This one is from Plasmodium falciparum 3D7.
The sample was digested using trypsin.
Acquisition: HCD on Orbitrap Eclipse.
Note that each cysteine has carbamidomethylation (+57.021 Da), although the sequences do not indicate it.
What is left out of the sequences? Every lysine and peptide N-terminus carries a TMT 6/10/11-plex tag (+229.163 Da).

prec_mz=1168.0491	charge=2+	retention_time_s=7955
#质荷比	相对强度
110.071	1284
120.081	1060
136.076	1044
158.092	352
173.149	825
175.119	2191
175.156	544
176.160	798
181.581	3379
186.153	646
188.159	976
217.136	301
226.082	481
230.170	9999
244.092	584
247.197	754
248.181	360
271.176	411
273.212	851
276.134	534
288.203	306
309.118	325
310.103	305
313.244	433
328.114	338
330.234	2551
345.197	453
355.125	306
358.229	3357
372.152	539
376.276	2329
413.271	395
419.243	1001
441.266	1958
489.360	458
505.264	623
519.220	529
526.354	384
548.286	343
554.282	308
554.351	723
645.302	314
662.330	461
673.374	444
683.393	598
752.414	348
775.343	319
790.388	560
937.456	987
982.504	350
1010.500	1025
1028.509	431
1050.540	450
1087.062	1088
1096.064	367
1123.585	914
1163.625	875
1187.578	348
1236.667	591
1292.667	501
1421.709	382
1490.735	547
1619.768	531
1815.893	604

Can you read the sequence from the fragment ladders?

The precursor's neutral mass is 2334.084 Da, given m/z 1168.0491 and charge 2+.

y series, read from the C-terminus, beginning at water plus a proton (19.018):
y1 175.119: +156.101 = R
y2 288.203: +113.084 = L/I
y3 419.243: +131.040 = M
y4 548.286: +129.043 = E
y5 662.330: +114.044 = N
y6 790.388: +128.058 = Q
y7 937.456: +147.068 = F
y8 1050.540: +113.084 = L/I
y9 1163.625: +113.085 = L/I
y10 1292.667: +129.042 = E
y11 1421.709: +129.042 = E
Going from the last y ion to the whole peptide (MH+): 913.38 = a stretch of undetermined residues

We read the b series from the N-terminus, starting from a proton (1.007):
b1 358.229: +357.222 = Q with the terminal +229.16
b2 505.264: +147.035 = M(+15.99)

Given the precursor mass, the b ion at 505.264 and the y ion at 1421.709 break bonds that are 409.13 apart: a stretch of undetermined residues

Together the steps give QM[Oxidation]<409.13>EELLFQNEMLR, with each open stretch written as its mass. Any L could be I.

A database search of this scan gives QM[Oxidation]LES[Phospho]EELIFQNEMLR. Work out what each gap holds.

409.13 = LES[Phospho] (calculated 409.125)
Whole peptide: calculated 2334.084 Da, measured 2334.084.

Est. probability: 99%
Identified fragments: 120.08 imm(F); 158.09 y1-NH3; 175.12 y1; 230.17 whole tag; 271.18 y2-NH3; 288.20 y2; 330.23 a1; 358.23 b1; 372.15 internal QNE; 419.24 y3; 441.27 b2-CH4SO; 505.26 b2; 519.22 internal FQNE; 548.29 y4; 554.35 b3-CH4SO; 645.30 y5-NH3; 662.33 y5; 683.39 b4-CH4SO; 790.39 y6; 937.46 y7; 1050.54 y8; 1163.63 y9; 1187.58 b8-H3PO4; 1292.67 y10; 1421.71 y11; 1490.74 y12-H3PO4; 1619.77 y13-H3PO4